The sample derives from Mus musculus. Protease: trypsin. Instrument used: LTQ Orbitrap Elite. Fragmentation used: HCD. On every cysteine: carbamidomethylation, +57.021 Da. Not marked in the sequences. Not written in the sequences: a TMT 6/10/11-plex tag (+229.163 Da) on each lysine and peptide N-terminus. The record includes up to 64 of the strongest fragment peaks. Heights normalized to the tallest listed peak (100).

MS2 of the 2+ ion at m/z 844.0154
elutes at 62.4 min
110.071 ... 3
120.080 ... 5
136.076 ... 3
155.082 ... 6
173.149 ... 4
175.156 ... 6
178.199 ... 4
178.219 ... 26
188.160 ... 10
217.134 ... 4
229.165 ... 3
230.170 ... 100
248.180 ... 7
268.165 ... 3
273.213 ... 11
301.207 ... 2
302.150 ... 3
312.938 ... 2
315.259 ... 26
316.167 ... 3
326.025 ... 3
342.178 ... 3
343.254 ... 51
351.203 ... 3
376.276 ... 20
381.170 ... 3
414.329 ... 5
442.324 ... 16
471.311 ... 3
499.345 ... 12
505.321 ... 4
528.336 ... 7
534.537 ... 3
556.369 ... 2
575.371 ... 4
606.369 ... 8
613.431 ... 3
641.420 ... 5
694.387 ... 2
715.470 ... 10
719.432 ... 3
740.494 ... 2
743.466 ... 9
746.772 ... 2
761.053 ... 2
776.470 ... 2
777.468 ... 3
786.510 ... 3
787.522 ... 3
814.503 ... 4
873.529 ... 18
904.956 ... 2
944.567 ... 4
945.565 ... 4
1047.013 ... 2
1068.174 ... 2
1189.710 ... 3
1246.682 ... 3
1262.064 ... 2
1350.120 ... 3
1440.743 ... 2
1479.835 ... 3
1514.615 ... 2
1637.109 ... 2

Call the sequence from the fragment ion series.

Given a precursor m/z of 844.0154 and a charge of 2+, the neutral mass equals 1686.016 Da.

With water plus a proton (19.018) as the starting point, the y ladder from the C-terminus reads:
y1 376.276: +357.258 = K(+229.16)
y2 505.321: +129.045 = E
y3 606.369: +101.048 = T
y5 776.470: +170.101 = possibly A + V, or G + L/I (order not shown)
y6 873.529: +97.059 = P
y7 944.567: +71.038 = A
From the final y ion to the full peptide (MH+): 742.46 = an open gap

In the b series, reading runs from the N-terminus and begins at a proton (1.007):
b1 343.254: +342.247 = L/I with the terminal +229.16
b2 442.324: +99.070 = V
b3 499.345: +57.021 = G
b5 743.466: +244.121 = possibly F + P, or L/I + M (order not shown)
b6 814.503: +71.037 = A

Combined: LVG{244.121}AP{170.101}TEK. These steps give only the mass of each gap. Mass does not tell L from I, so L stands for either.

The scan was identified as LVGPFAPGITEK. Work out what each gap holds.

Gap 244.121 -> PF (244.121)
Gap 170.101 -> GI (170.106)
Peptide mass: 1686.012 Da (calculated).

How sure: 99%
Matched peaks: 230.17 -> intact tag; 343.25 -> b1; 315.26 -> a1; 376.28 -> y1; 873.53 -> y6; 442.32 -> b2; 499.35 -> b3; 715.47 -> a5; 743.47 -> b5; 606.37 -> y3; 120.08 -> F immonium; 414.33 -> a2; 505.32 -> y2; 945.57 -> y7 isotope; 814.50 -> b6; 944.57 -> y7; 302.15 -> GPF internal; 316.17 -> PFA internal; 786.51 -> a6; 268.17 -> PGI internal; 776.47 -> y5